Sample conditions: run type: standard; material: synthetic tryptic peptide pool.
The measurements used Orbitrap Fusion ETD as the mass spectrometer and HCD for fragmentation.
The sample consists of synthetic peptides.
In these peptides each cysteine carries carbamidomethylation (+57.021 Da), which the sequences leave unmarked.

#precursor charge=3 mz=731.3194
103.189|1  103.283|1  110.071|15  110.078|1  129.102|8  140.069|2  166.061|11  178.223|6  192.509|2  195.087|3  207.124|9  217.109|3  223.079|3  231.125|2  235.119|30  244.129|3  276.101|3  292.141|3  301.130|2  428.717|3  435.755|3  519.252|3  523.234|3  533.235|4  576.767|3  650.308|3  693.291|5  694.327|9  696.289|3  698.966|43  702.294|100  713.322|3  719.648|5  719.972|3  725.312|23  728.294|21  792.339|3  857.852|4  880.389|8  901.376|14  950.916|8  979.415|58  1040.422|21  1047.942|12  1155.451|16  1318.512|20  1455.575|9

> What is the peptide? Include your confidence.
  PHGVSMKHYDCGESGNNFR (confidence 99%)

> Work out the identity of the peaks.
979.415 → y17++
698.966 → y18+++
235.119 → b2
725.312 → p-H2O+++
1040.422 → y9
728.294 → y12++
1318.512 → y11
1155.451 → y10
110.071 → immonium H
901.376 → y15++
1047.942 → y18++
1455.575 → y12
694.327 → y6
207.124 → a2
880.389 → y8
950.916 → y16++
857.852 → y14++
576.767 → b10++
792.339 → y13++
244.129 → internal GVS
195.087 → internal HG
217.109 → b2-H2O
428.717 → b8-H2O++
519.252 → b9++
292.141 → b3
301.130 → internal HY